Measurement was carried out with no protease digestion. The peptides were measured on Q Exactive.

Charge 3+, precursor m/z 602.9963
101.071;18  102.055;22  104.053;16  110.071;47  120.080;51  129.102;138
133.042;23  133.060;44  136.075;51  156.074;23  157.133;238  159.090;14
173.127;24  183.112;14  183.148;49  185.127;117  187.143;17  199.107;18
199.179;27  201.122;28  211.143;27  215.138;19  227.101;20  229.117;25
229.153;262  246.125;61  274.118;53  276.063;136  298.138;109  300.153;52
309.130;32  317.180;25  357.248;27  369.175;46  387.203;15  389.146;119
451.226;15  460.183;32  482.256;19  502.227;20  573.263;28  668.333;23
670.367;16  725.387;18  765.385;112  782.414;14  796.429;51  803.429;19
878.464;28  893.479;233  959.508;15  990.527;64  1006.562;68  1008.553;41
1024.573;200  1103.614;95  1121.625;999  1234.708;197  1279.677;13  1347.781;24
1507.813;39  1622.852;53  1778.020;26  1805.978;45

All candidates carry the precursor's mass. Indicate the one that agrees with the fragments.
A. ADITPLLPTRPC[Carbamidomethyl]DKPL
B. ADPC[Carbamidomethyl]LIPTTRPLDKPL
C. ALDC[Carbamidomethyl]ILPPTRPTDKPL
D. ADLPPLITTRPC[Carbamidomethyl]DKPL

Answer: C
Matching the b and y ions to the spectrum gives 4 for A, 2 for B, 13 for C and 4 for D.

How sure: 0.99
Peaks accounted for: 133.04 -> imm. C(cam) | 157.13 -> a2 | 185.13 -> b2 | 199.11 -> PT internal | 201.12 -> LD-CO internal | 211.14 -> y2-H2O | 229.12 -> LD internal | 229.15 -> y2 | 246.13 -> C[Carbamidomethyl]I-CO internal | 274.12 -> C[Carbamidomethyl]I internal | 276.06 -> DC[Carbamidomethyl] internal | 300.15 -> b3 | 357.25 -> y3 | 387.20 -> C[Carbamidomethyl]IL internal | 389.15 -> LDC[Carbamidomethyl] internal | 460.18 -> b4 | 502.23 -> LDC[Carbamidomethyl]I internal | 573.26 -> b5 | 668.33 -> b6-H2O | 670.37 -> y6 | 765.39 -> b7-H2O | 1006.56 -> y9-H2O | 1024.57 -> y9 | 1103.61 -> y10-H2O | 1121.63 -> y10 | 1234.71 -> y11 | 1347.78 -> y12 | 1507.81 -> y13 | 1622.85 -> y14